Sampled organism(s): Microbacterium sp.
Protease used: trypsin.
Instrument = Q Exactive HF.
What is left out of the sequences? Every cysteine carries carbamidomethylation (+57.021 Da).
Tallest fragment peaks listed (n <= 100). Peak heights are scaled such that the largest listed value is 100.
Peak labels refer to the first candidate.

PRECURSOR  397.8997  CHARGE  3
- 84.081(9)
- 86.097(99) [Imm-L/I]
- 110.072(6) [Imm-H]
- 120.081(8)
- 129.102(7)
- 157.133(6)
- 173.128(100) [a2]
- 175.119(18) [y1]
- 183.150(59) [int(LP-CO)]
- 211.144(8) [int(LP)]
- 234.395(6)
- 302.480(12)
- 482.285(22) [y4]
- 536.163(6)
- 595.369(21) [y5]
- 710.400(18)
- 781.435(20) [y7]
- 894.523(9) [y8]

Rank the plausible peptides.
SLPLADLGHLR (prob. 0.99)